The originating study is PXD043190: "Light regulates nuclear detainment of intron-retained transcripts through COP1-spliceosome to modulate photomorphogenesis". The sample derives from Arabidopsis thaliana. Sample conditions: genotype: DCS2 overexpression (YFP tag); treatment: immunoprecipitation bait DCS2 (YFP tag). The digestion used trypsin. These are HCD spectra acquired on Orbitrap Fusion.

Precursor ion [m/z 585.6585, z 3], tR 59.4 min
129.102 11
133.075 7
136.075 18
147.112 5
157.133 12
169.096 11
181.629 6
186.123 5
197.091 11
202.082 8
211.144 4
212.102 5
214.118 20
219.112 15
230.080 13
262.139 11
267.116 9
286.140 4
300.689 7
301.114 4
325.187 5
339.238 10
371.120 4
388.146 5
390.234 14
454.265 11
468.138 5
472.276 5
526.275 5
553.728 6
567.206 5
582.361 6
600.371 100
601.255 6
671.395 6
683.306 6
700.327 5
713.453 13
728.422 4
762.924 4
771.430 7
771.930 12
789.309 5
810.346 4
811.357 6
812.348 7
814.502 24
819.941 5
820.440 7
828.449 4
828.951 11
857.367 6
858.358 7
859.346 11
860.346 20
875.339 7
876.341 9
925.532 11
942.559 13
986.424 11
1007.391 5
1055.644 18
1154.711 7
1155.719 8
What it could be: {"VNSNGEVLQTIPLKDK": "99%"}
Modifications: none
Monoisotopic mass: 1753.9574 Da
Share of listed intensity explained: 59%
Neutral mass: 1753.954 Da
Stretches of unproven order: S3-E6, P12-L13
Marked peaks:
129.102 11 y1-H2O
133.075 7 ?
136.075 18 ?
147.112 5 y1
157.133 12 ?
169.096 11 ?
181.629 6 ?
186.123 5 a2
197.091 11 b2-NH3
202.082 8 int NS
211.144 4 int IP
212.102 5 ?
214.118 20 b2
219.112 15 ?
230.080 13 ?
262.139 11 y2
267.116 9 ?
286.140 4 int GEV
300.689 7 y5^2+
301.114 4 int NGE
325.187 5 ?
339.238 10 int PLK
371.120 4 ?
388.146 5 int SNGE
390.234 14 y3
454.265 11 int PLKD
468.138 5 ?
472.276 5 ?
526.275 5 ?
553.728 6 ?
567.206 5 ?
582.361 6 y5-H2O
600.371 100 y5
601.255 6 b6
671.395 6 ?
683.306 6 ?
700.327 5 b7
713.453 13 y6
728.422 4 ?
762.924 4 ?
771.430 7 y14^2+
771.930 12 y14^2+ isotope
789.309 5 ?
810.346 4 ?
811.357 6 ?
812.348 7 ?
814.502 24 y7
819.941 5 y15-NH3^2+
820.440 7 y15-NH3^2+ isotope
828.449 4 y15^2+
828.951 11 ?
857.367 6 ?
858.358 7 ?
859.346 11 ?
860.346 20 ?
875.339 7 ?
876.341 9 ?
925.532 11 y8-NH3
942.559 13 y8
986.424 11 ?
1007.391 5 ?
1055.644 18 y9
1154.711 7 y10
1155.719 8 y10 isotope